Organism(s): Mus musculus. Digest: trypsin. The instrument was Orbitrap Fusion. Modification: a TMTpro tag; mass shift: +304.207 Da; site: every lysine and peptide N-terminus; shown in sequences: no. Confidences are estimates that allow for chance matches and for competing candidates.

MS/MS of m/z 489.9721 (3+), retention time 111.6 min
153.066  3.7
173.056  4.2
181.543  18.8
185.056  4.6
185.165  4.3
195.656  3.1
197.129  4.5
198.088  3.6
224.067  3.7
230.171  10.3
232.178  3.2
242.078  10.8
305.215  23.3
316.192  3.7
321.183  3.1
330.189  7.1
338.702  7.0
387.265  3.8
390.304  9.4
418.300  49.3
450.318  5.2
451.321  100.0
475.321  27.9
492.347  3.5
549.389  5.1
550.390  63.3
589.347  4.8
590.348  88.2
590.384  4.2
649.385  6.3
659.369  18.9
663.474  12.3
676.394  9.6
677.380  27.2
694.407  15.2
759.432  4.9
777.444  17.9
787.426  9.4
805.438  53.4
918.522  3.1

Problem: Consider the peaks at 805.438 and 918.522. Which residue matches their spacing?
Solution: The gap equals 113.084 and corresponds to leucine or isoleucine (L/I), which has a residue mass of 113.084.

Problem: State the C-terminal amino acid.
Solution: The residue is lysine (K).

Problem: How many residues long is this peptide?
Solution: Length: 8 residues.

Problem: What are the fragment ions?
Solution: 451.321 [y1], 550.390 [y2], 663.474 [y3], 418.300 [b1], 475.321 [b2], 590.348 [b3], 677.380 [b4], 805.438 [b5], 918.522 [b6], 659.369 [b4-H2O], 787.426 [b5-H2O], 390.304 [a1], 649.385 [a4], 777.444 [a5], 173.056 [int GD], 305.215 [cleaved tag]

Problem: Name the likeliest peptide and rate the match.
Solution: LGDSQLVK
P(correct): 99%